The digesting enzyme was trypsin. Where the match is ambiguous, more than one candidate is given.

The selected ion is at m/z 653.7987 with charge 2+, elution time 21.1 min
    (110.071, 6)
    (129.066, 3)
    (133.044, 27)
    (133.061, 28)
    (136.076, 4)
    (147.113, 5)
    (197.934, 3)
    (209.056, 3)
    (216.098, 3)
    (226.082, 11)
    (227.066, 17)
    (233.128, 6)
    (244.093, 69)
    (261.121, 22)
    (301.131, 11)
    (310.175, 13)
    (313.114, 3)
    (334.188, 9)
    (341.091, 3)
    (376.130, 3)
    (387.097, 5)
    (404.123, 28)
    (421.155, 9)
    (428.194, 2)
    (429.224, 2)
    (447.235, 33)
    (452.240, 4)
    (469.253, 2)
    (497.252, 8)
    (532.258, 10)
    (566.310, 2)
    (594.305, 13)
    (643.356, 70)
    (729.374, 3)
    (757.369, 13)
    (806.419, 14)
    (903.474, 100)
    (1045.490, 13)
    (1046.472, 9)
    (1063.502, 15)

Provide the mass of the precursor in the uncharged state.
Neutral mass = 2 × (m/z − 1.00728) = 1305.583 Da.

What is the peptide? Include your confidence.
DQC(+57.02)PYPVHYK
ID confidence: 99%

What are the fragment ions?
y1 147.11, y2 310.18, y3 447.24, y5 643.36, y6 806.42, y7 903.47, y7++ 452.24, y8 1063.50, y8++ 532.26, b2 244.09, b3 404.12, y3-H2O 429.22, y8-NH3 1046.47, b2-H2O 226.08, b2-NH3 227.07, b3-NH3 387.10, a2 216.10, a3 376.13, internal HY 301.13, internal PVH 334.19, internal C(+57.02)PY 421.16, internal YPVH 497.25, internal PYPVH 594.31, internal PYPVHY 757.37, imm H 110.07, imm C(cam) 133.04, imm Y 136.08

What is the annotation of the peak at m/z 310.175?
Identity of m/z 310.175: y2 - the last 2 residues (YK), charge 1+.